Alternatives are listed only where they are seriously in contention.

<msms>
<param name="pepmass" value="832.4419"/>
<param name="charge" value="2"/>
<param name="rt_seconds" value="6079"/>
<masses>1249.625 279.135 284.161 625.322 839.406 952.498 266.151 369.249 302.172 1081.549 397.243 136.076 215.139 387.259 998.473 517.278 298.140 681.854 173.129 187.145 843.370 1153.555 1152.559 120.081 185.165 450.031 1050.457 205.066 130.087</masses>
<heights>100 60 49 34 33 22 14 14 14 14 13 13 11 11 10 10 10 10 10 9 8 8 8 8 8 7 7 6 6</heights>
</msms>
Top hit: LTSLPAELGSC(+57.02)FQLK (99%)
PTMs: carbamidomethylation on C11 | Share of listed intensity explained: 66% | Cleavages seen: 7 of 14 | Source protein: CCR4-Not complex 3'-5'-exoribonuclease subunit Ccr4 (CCR4, P31384) | Taxon: Saccharomyces cerevisiae | Observed mass: 1662.869 Da | Order not fixed by the main ion series: L1-T2, G9-K15
Peak annotations: y11+ = 1249.625; b3-H2O+ = 284.161; y11++ = 625.322; y7+ = 839.406; y8+ = 952.498; b3+ = 302.172; y9+ = 1081.549; b4-H2O+ = 397.243; b2+ = 215.139; int(PAE) = 298.140; y12++ = 681.854; a2+ = 187.145; y10+ isotope = 1153.555; y10+ = 1152.559; imm. F = 120.081; y1-NH3+ = 130.087

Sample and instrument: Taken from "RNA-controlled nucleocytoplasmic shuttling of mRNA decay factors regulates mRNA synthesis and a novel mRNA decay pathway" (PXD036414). The sample analysed here came from Saccharomyces cerevisiae. Experimental condition: treatment: anti-FLAG pull-down (bait Xrn1-FLAG); extract: SDS-PAGE in-gel tryptic digest. Digestion enzyme: trypsin. Fragmentation by HCD; spectra measured on Q Exactive.